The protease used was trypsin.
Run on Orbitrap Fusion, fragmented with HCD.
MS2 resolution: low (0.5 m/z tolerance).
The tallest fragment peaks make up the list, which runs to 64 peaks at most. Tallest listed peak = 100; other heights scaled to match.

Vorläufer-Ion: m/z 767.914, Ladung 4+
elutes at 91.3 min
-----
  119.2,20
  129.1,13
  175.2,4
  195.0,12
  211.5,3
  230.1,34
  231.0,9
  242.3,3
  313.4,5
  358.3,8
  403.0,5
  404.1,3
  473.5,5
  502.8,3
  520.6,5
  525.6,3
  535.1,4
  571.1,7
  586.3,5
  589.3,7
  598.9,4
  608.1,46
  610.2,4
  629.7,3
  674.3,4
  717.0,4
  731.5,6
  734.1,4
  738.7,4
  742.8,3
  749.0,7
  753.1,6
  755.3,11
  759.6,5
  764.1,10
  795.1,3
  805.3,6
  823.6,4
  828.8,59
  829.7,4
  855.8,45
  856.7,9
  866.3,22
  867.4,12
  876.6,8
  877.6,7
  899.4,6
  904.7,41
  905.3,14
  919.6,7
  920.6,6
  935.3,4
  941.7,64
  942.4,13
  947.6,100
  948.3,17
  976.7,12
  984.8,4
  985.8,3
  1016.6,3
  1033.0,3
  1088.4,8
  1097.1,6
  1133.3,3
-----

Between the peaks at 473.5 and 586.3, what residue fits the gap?
The separation is 112.8, consistent with leucine or isoleucine (L/I) at residue mass 113.1.

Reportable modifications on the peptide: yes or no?
None to report.

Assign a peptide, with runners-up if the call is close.
TQQDLGYAQLLKPLIGDPLKATDADIDR
Confidence: secure

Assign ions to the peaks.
{"y1+": 175.2, "y5+": 589.3, "y8+": 876.6, "y11++": 608.1, "y16++": 855.8, "y21+++": 755.3, "y23+++": 828.8, "y24+++": 866.3, "y25+++": 904.7, "y26+++": 947.6, "b2+": 230.1, "b3+": 358.3, "b4+": 473.5, "b5+": 586.3, "b20-H2O++ or y20-NH3++": 1088.4}

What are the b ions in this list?
b2, b3, b4 and b5.

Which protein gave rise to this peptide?
Cytochrome d terminal oxidase, subunit I (cydA, A0A2N9AVD9), residues 349 to 376; it is shared, with other genes numbering 2.

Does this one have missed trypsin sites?
1, namely after K20.

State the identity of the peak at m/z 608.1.
m/z: 608.1 | Ion: y11++ | Description: the last 11 residues (PLKATDADIDR), charge 2+